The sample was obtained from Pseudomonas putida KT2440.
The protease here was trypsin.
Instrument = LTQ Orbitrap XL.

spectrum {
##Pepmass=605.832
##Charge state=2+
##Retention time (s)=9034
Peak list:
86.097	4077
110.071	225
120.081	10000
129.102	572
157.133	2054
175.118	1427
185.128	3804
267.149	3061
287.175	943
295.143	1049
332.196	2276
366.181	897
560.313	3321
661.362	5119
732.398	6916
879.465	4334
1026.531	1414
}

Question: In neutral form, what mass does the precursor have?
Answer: Result 1209.649 Da; calc: (m/z − 1.00728) × 2.

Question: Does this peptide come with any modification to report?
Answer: No.

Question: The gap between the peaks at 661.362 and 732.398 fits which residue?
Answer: Subtraction gives 71.036, which matches the residue mass of alanine (A) (71.037).

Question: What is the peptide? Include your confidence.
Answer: LAFFATGAAVSR (high)

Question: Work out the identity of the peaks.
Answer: y1 = 175.118, y6 = 560.313, y7 = 661.362, y8 = 732.398, y9 = 879.465, y10 = 1026.531, b2 = 185.128, b3 = 332.196, a2 = 157.133, int(FF-CO) = 267.149, int(FF) = 295.143, int(AFF) = 366.181, immonium L/I = 86.097, immonium F = 120.081

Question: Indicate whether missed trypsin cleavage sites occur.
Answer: It has none.

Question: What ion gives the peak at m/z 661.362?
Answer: Peak m/z 661.362 -> y7: the last 7 residues (TGAAVSR), charge 1+.

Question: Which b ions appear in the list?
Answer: b2 and b3.